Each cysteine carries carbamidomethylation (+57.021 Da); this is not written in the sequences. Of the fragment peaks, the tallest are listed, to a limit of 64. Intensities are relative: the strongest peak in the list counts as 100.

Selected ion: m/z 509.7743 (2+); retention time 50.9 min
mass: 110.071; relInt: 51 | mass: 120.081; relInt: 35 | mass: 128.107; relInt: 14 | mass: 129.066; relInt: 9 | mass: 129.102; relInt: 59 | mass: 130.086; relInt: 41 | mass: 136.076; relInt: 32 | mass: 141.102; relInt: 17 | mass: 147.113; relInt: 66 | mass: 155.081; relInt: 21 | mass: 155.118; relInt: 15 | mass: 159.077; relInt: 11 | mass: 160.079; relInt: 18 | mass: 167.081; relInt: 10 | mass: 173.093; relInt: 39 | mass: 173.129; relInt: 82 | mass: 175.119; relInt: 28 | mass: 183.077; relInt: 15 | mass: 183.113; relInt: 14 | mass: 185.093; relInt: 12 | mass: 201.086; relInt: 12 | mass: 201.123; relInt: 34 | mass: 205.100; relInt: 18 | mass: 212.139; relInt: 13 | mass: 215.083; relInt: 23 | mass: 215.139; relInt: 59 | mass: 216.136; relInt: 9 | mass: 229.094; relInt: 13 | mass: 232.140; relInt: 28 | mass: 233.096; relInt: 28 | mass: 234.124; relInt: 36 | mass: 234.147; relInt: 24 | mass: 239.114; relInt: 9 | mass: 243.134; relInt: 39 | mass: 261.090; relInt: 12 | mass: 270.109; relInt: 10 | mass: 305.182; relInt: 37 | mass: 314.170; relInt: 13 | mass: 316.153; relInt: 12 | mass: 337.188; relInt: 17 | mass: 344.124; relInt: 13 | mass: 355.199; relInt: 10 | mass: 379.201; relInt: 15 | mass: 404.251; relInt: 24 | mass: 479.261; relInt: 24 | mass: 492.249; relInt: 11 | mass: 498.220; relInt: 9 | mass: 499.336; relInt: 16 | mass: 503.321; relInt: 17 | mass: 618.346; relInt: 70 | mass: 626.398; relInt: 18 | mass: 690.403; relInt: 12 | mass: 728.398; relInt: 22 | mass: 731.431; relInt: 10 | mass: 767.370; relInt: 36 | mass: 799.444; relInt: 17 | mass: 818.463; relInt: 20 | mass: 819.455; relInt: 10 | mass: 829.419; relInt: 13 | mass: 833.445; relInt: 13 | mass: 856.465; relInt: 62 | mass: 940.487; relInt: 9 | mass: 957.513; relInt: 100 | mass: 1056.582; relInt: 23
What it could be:
- EASIDVVASK, 99%
Elemental formula: C43H75N11O17; Matched intensity: 30%; Cleavages seen: 8 of 9
What each peak is: 147.113: y1; 234.147: y2; 305.182: y3; 404.251: y4; 503.321: y5; 618.346: y6; 731.431: y7; 818.463: y8; 201.086: b2; 129.102: y1-H2O; 130.086: y1-NH3; 216.136: y2-H2O; 183.077: b2-H2O; 270.109: b3-H2O; 498.220: b5-H2O; 173.093: a2; 314.170: internal DVV; 316.153: internal SID

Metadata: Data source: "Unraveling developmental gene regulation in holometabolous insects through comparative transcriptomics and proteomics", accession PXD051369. Sample organism: Bombyx mori. Sample conditions: material: whole animal; time: egg, freshly laid (white); stage: egg. Digestion protease: trypsin. These are HCD spectra acquired on Orbitrap Exploris 480.